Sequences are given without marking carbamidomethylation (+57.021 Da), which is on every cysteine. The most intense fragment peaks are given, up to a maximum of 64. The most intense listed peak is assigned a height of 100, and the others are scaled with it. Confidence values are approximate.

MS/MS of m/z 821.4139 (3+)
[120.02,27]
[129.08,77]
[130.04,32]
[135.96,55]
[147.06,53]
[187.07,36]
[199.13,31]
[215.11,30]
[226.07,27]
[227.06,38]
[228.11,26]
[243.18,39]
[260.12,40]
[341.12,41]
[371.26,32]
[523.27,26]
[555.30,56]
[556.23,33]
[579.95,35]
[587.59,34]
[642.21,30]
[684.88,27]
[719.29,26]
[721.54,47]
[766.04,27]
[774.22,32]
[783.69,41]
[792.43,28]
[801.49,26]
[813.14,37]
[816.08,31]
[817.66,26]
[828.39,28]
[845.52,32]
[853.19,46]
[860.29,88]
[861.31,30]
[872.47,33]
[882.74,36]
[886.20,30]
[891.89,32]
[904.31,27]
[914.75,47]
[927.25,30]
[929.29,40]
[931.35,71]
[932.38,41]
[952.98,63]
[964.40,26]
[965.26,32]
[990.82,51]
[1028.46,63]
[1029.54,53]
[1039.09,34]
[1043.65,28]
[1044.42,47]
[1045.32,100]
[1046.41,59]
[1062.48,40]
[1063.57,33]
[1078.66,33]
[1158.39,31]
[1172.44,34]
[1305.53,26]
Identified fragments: 147.06 [y1], 260.12 [y2], 860.29 [y7], 931.35 [y8], 1045.32 [y9], 523.27 [y9^2], 845.52 [y15^2], 371.26 [b3], 555.30 [b5], 642.21 [b6], 904.31 [b8], 1062.48 [b10], 766.04 [b14^2], 1044.42 [b10-18], 964.40 [b18-17^2 or b18-18^2], 1158.39 [y10 or b21^2], 861.31 [y7 iso1], 932.38 [y8 iso1], 1063.57 [b10 iso1]
First choice: KLEAISMMGTLELNANNNEEIK
Match confidence: very high, 99%
Formula: C103H176N28O37S2
Calculated monoisotopic mass: 2461.2193 Da
Precursor error: +0.2 ppm
Matched intensity: 33%
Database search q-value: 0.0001
Protein: Integrator complex subunit 8 (IntS8, A1ZAK1)
Species: Drosophila melanogaster
Neutral mass: 2461.220 Da

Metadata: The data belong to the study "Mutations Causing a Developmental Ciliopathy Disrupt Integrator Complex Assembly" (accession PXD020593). The study covers Drosophila melanogaster and Homo sapiens. Conditions of this sample: strain: S2. Protein digestion was performed with trypsin. The instrument was Orbitrap Fusion. Fragment m/z values are accurate only to about 0.5.